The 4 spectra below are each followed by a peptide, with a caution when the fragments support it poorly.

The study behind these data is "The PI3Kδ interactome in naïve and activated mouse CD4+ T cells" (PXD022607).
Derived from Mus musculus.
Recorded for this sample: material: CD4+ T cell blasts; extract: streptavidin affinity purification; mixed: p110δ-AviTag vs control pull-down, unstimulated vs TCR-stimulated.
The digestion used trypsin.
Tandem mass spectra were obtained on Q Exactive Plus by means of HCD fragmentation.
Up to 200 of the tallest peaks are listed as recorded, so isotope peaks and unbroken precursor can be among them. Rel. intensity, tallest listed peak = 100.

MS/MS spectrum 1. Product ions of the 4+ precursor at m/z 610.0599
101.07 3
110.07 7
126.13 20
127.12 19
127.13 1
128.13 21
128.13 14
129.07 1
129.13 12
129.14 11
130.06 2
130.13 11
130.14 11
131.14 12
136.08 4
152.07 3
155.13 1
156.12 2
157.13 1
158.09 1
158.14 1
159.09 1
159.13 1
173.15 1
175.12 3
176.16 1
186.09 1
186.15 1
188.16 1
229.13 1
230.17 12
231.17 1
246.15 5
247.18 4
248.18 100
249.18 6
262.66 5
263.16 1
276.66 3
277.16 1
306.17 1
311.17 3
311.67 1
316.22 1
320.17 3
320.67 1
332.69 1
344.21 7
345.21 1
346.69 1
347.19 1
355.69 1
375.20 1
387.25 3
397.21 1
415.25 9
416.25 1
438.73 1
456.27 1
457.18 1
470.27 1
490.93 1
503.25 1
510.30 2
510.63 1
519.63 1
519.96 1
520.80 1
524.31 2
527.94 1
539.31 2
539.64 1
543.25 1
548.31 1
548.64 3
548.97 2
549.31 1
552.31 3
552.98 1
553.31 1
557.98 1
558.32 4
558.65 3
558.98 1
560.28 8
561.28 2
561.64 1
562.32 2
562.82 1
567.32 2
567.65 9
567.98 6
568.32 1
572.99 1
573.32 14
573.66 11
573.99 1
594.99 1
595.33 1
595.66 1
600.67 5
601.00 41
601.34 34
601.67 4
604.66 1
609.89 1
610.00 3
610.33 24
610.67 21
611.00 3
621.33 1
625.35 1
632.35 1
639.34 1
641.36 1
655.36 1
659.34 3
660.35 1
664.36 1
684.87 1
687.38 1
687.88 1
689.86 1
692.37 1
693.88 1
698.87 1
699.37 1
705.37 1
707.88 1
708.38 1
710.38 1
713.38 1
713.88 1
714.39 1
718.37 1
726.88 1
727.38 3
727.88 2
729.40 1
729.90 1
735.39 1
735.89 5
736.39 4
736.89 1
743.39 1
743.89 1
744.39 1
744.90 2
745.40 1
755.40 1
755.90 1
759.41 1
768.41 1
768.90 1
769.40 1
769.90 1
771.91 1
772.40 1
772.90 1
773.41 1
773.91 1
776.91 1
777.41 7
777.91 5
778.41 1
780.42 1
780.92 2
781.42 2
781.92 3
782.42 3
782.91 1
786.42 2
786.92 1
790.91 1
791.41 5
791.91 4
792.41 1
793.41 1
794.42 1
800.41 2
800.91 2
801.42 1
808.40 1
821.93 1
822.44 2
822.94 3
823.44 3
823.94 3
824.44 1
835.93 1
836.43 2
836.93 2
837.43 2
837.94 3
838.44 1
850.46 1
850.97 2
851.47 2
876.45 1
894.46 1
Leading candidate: [TMT6plex]-FFDANYDGK[TMT6plex]EYDPVAAR with an M+1 precursor (50%)
Ion assignments:
tag reporter 126.13
tag reporter 127.12
tag reporter 127.13
tag reporter 128.13
tag reporter 128.13
tag reporter 129.13
tag reporter 129.14
tag reporter 130.13
tag reporter 130.14
tag reporter 131.14
immonium Y 136.08
y1-NH3 158.09
y1 175.12
y2-NH3 229.13
tag ion 230.17
tag ion M+1 231.17
y2 246.15
b2 524.31
b3-H2O 621.33
b3 639.34
y10-NH3²⁺ 659.34
b4-H2O 692.37
b4 710.38
y7-H2O 773.41
y7 791.41
y7 M+1 792.41
y7 M+2 793.41
y7 M+3 794.42

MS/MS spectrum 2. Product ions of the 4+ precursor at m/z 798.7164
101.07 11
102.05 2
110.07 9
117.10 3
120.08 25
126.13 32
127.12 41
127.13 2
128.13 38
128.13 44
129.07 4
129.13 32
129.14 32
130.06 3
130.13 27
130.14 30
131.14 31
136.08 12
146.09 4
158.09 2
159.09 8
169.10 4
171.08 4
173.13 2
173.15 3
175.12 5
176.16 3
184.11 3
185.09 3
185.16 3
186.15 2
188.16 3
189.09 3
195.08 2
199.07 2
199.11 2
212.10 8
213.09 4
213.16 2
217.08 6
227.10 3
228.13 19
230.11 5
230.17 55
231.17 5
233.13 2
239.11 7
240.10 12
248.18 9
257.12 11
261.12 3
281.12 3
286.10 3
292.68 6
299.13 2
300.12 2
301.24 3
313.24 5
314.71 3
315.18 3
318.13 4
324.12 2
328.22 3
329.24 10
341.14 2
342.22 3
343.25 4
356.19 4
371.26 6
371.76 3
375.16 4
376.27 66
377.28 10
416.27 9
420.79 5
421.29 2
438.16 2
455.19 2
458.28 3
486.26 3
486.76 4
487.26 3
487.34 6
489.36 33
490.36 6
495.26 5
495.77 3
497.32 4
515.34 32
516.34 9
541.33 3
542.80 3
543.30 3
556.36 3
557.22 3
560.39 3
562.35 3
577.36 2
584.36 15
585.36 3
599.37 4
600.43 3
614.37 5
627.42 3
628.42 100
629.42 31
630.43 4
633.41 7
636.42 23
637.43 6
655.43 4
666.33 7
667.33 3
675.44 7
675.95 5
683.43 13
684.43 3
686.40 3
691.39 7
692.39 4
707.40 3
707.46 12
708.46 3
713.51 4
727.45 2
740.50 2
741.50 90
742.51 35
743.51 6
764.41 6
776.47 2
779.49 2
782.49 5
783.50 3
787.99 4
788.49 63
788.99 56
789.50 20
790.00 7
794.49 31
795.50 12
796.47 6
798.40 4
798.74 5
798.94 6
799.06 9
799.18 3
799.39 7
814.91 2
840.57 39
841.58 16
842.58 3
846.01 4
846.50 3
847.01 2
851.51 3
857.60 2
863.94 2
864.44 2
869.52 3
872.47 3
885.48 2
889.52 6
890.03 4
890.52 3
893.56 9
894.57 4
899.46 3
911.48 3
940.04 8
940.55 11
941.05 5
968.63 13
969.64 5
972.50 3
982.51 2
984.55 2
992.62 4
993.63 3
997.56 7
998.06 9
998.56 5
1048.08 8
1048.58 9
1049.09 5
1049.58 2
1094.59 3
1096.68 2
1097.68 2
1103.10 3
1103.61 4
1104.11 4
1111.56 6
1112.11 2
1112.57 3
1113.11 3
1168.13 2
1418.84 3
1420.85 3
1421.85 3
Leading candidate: [TMT6plex]-VSVLIVQQTDTSDPEK[TMT6plex]VVSAFLK[TMT6plex] with an M+1 precursor (99%)
Chemical formula: C136[13C]12H247N30[15N]3O43
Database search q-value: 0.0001
Ion assignments:
immonium Q 101.07
immonium E 102.05
immonium F 120.08
tag reporter 126.13
tag reporter 127.12
tag reporter 127.13
tag reporter 128.13
tag reporter 128.13
tag reporter 129.13
tag reporter 129.14
tag reporter 130.13
tag reporter 130.14
tag reporter 131.14
TS-H2O internal 171.08
DP-CO internal 185.09
VL-CO internal 185.16
TS internal 189.09
TD-H2O internal 199.07
PE-CO internal 199.11
QT-H2O internal 212.10
DP internal 213.09
VL internal 213.16
TD internal 217.08
PE internal 227.10
VQ internal 228.13
QT internal 230.11
tag ion 230.17
tag ion M+1 231.17
QQ internal 257.12
SDP internal 300.12
a1 301.24
TDT internal 318.13
b1 329.24
VQQ internal 356.19
y1 376.27
y1 M+1 377.28
b2 416.27
a3 487.34
y2 489.36
y2 M+1 490.36
b3-H2O 497.32
b3 515.34
b3 M+1 516.34
PEK[TMT6plex] internal 584.36
PEK[TMT6plex] internal M+1 585.36
a4 600.43
b4 628.42
b4 M+1 629.42
b4 M+2 630.43
y3 636.42
y3 M+1 637.43
y8²⁺ 675.44
y8²⁺ M+1 675.95
PEK[TMT6plex]V internal 683.43
PEK[TMT6plex]V internal M+1 684.43
y4 707.46
y4 M+1 708.46
a5 713.51
b5 741.50
b5 M+1 742.51
b5 M+2 743.51
y10-H2O²⁺ 779.49
PEK[TMT6plex]VV internal 782.49
PEK[TMT6plex]VV internal M+1 783.50
y10²⁺ 788.49
y10²⁺ M+1 788.99
y10²⁺ M+2 789.50
y10²⁺ M+3 790.00
y5 794.49
y5 M+1 795.50
b6 840.57
b6 M+1 841.58
b6 M+2 842.58
y11²⁺ 846.01
y11²⁺ M+1 846.50
y11²⁺ M+2 847.01
PEK[TMT6plex]VVS internal 869.52
y12²⁺ 889.52
y12²⁺ M+1 890.03
y12²⁺ M+2 890.52
y6 893.56
y6 M+1 894.57
y13²⁺ 940.04
y13²⁺ M+1 940.55
y13²⁺ M+2 941.05
b7 968.63
b7 M+1 969.64
y7 992.62
y7 M+1 993.63
y14²⁺ 997.56
y14²⁺ M+1 998.06
y14²⁺ M+2 998.56
y15²⁺ 1048.08
y15²⁺ M+1 1048.58
y15²⁺ M+2 1049.09
y15²⁺ M+3 1049.58
b8 1096.68
b8 M+1 1097.68
y16-H2O²⁺ 1103.10
y16-H2O²⁺ M+1 1103.61
y16-H2O²⁺ M+2 1104.11
y16²⁺ 1112.11

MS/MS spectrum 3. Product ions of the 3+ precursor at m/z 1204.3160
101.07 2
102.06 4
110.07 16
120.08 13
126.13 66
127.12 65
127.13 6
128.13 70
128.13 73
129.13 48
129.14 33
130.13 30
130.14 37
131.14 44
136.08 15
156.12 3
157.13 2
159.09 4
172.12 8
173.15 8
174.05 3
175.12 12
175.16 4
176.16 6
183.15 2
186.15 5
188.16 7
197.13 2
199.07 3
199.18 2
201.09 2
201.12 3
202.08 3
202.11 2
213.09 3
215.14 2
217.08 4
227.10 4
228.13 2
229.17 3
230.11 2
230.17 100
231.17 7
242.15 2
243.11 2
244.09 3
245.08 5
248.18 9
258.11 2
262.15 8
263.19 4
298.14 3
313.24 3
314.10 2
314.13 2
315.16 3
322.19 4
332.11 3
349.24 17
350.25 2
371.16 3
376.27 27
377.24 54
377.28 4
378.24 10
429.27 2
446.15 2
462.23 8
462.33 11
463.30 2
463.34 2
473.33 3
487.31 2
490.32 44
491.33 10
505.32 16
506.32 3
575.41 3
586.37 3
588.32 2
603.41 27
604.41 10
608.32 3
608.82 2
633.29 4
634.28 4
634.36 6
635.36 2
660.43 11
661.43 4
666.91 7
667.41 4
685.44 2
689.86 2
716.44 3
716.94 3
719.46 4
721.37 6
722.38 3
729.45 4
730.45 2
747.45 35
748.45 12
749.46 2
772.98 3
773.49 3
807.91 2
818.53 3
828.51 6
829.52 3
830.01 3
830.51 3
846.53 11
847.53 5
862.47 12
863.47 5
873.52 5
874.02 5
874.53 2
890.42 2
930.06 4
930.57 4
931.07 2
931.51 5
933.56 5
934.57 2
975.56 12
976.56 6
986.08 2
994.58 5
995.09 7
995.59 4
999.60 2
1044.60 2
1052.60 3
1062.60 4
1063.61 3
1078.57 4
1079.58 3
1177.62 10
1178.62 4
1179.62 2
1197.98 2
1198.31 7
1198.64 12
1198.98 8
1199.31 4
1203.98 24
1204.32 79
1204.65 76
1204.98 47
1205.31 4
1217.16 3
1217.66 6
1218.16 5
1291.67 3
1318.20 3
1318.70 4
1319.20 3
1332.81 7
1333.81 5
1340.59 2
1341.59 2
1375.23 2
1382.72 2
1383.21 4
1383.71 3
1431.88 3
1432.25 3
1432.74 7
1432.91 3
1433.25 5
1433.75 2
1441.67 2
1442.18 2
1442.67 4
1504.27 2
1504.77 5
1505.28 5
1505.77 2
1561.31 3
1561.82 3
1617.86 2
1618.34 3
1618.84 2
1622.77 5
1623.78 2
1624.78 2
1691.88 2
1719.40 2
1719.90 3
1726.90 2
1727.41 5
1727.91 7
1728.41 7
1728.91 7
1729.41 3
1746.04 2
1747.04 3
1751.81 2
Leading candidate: [TMT6plex]-FIIGSVSEDNSEDEISNLVK[TMT6plex]LDLEEK[TMT6plex] with an M+1 precursor (99%)
Chemical formula: C150[13C]12H264N33[15N]3O55
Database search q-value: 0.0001
Ion assignments:
immonium E 102.06
immonium F 120.08
tag reporter 126.13
tag reporter 127.12
tag reporter 127.13
tag reporter 128.13
tag reporter 128.13
tag reporter 129.13
tag reporter 129.14
tag reporter 130.13
tag reporter 130.14
tag reporter 131.14
SE-H2O internal 199.07
IS internal 201.12
NS internal 202.08
SE internal 217.08
NL internal 228.13
tag ion 230.17
tag ion M+1 231.17
ED internal 245.08
SED-H2O internal 314.10
ISN internal 315.16
SED internal 332.11
a1 349.24
a1 M+1 350.25
y1 376.27
b1 377.24
y1 M+1 377.28
b1 M+1 378.24
SEDN internal 446.15
a2 462.33
y2-H2O 487.31
b2 490.32
b2 M+1 491.33
y2 505.32
y2 M+1 506.32
a3 575.41
K[TMT6plex]LD internal 586.37
b3 603.41
b3 M+1 604.41
y3 634.36
y3 M+1 635.36
b4 660.43
b4 M+1 661.43
y7²⁺ 666.91
y7²⁺ M+1 667.41
VK[TMT6plex]LD internal 685.44
y8²⁺ 716.44
y8²⁺ M+1 716.94
b5-H2O 729.45
b5-H2O M+1 730.45
y9²⁺ 772.98
y9²⁺ M+1 773.49
a6 818.53
b6-H2O 828.51
b6-H2O M+1 829.52
y10²⁺ 830.01
y10²⁺ M+1 830.51
b6 846.53
b6 M+1 847.53
y5 862.47
y5 M+1 863.47
y11²⁺ 873.52
y11²⁺ M+1 874.02
y11²⁺ M+2 874.53
y12²⁺ 930.06
y12²⁺ M+1 930.57
y12²⁺ M+2 931.07
b7 933.56
y6 975.56
y6 M+1 976.56
y13-NH3²⁺ 986.08
y13²⁺ 994.58
y13²⁺ M+1 995.09
y13²⁺ M+2 995.59
b8-H2O 1044.60
b8 1062.60
b8 M+1 1063.61
y25³⁺ 1078.57
b9 1177.62
b9 M+1 1178.62
b9 M+2 1179.62
prec-H2O³⁺ 1197.98
prec-NH3³⁺ 1198.31
prec-NH3³⁺ M+1 1198.64
prec-NH3³⁺ M+2 1198.98
prec-NH3³⁺ M+3 1199.31
prec³⁺ 1203.98
prec³⁺ M+1 1204.32
prec³⁺ M+2 1204.65
prec³⁺ M+3 1204.98
y17²⁺ 1217.16
y17²⁺ M+1 1217.66
y17²⁺ M+2 1218.16
b10 1291.67
b20²⁺ 1318.20
b20²⁺ M+1 1318.70
b20²⁺ M+2 1319.20
y7 1332.81
y7 M+1 1333.81
y20²⁺ 1382.72
y20²⁺ M+1 1383.21
y20²⁺ M+2 1383.71
y8 1431.88
b22²⁺ 1432.25
y23²⁺ 1504.27
y23²⁺ M+1 1504.77
y23²⁺ M+2 1505.28
y23²⁺ M+3 1505.77
b13 1622.77
b13 M+1 1623.78
b13 M+2 1624.78
y11 1746.04
y11 M+1 1747.04
b14 1751.81

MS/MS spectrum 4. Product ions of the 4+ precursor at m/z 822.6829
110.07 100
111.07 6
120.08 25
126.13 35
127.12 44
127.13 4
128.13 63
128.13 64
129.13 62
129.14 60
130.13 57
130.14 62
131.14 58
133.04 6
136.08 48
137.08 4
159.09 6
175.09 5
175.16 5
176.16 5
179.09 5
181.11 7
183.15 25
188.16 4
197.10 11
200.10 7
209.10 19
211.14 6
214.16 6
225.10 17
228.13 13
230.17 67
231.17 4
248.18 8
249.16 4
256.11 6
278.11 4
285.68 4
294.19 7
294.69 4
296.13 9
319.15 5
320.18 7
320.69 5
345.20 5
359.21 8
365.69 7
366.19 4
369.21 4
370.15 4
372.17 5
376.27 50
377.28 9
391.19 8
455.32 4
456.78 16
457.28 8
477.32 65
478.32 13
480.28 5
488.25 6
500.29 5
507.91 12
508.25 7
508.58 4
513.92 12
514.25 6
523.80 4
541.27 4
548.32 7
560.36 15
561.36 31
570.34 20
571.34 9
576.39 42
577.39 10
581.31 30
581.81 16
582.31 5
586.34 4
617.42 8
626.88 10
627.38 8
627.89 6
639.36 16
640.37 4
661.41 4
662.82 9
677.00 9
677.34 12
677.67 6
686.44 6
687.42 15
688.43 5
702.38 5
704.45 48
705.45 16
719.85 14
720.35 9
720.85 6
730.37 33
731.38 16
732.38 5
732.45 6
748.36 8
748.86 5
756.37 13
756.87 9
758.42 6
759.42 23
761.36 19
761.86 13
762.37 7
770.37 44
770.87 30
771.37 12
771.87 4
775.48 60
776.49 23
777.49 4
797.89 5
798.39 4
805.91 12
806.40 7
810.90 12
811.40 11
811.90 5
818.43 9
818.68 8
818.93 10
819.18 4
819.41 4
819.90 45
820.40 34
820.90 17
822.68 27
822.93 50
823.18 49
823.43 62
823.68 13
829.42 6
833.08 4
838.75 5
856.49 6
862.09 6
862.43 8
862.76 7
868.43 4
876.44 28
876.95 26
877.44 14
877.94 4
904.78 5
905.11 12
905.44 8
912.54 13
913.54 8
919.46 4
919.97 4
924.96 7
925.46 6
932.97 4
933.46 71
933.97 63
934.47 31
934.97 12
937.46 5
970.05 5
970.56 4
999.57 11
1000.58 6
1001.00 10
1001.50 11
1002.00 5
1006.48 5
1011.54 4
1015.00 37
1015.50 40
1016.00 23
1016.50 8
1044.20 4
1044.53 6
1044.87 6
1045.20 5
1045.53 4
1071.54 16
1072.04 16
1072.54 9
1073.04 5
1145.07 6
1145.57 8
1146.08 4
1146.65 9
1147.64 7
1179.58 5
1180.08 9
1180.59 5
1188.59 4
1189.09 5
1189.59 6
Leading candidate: [TMT6plex]-EENK[TMT6plex]SDM[Dioxidation]NTVLNYIFSHAQVTK[TMT6plex] (90%)
Chemical formula: C135[13C]12H234N33[15N]3O46S
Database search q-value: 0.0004
Ion assignments:
immonium H 110.07
immonium H M+1 111.07
immonium F 120.08
tag reporter 126.13
tag reporter 127.12
tag reporter 127.13
tag reporter 128.13
tag reporter 128.13
tag reporter 129.13
tag reporter 129.14
tag reporter 130.13
tag reporter 130.14
tag reporter 131.14
immonium Y 136.08
immonium Y M+1 137.08
HA-CO internal 181.11
SH-CO internal 197.10
AQ internal 200.10
HA internal 209.10
SH internal 225.10
LN internal 228.13
tag ion 230.17
tag ion M+1 231.17
NY internal 278.11
SHA internal 296.13
b1 359.21
FSH internal 372.17
y1 376.27
y1 M+1 377.28
LNY internal 391.19
y6²⁺ 456.78
y6²⁺ M+1 457.28
y2 477.32
y2 M+1 478.32
b4²⁺ 480.28
b2 488.25
y7²⁺ 500.29
b5²⁺ 523.80
y3 576.39
y3 M+1 577.39
b6²⁺ 581.31
b6²⁺ M+1 581.81
b6²⁺ M+2 582.31
b7²⁺ 662.82
y4-H2O 686.44
y4-NH3 687.42
y4-NH3 M+1 688.43
y4 704.45
y4 M+1 705.45
b8²⁺ 719.85
b8²⁺ M+1 720.35
b8²⁺ M+2 720.85
b9-H2O²⁺ 761.36
b9-H2O²⁺ M+1 761.86
b9-H2O²⁺ M+2 762.37
b9²⁺ 770.37
b9²⁺ M+1 770.87
b9²⁺ M+2 771.37
b9²⁺ M+3 771.87
y5 775.48
y5 M+1 776.49
y5 M+2 777.49
b10-H2O²⁺ 810.90
b10-H2O²⁺ M+1 811.40
b10-H2O²⁺ M+2 811.90
prec-NH3⁴⁺ 818.43
prec-NH3⁴⁺ M+1 818.68
prec-NH3⁴⁺ M+2 818.93
prec-NH3⁴⁺ M+3 819.18
b10²⁺ 819.90
b10²⁺ M+1 820.40
b10²⁺ M+2 820.90
prec⁴⁺ 822.68
prec⁴⁺ M+1 822.93
prec⁴⁺ M+2 823.18
b18³⁺ 862.09
b18³⁺ M+1 862.43
b18³⁺ M+2 862.76
b11²⁺ 876.44
b11²⁺ M+1 876.95
b11²⁺ M+2 877.44
b11²⁺ M+3 877.94
b19³⁺ 904.78
b19³⁺ M+1 905.11
b19³⁺ M+2 905.44
y6 912.54
y6 M+1 913.54
b12-NH3²⁺ 924.96
b12-NH3²⁺ M+1 925.46
b12²⁺ 933.46
b12²⁺ M+1 933.97
b12²⁺ M+2 934.47
b12²⁺ M+3 934.97
y7 999.57
y7 M+1 1000.58
b13-NH3²⁺ 1006.48
b13²⁺ 1015.00
b13²⁺ M+1 1015.50
b13²⁺ M+2 1016.00
b13²⁺ M+3 1016.50
b14²⁺ 1071.54
b14²⁺ M+1 1072.04
b14²⁺ M+2 1072.54
b14²⁺ M+3 1073.04
b15²⁺ 1145.07
b15²⁺ M+1 1145.57
b15²⁺ M+2 1146.08
y8 1146.65
y8 M+1 1147.64
b16-H2O²⁺ 1179.58
b16-NH3²⁺ 1180.08
b16-NH3²⁺ M+1 1180.59
b16²⁺ 1188.59
b16²⁺ M+1 1189.09
b16²⁺ M+2 1189.59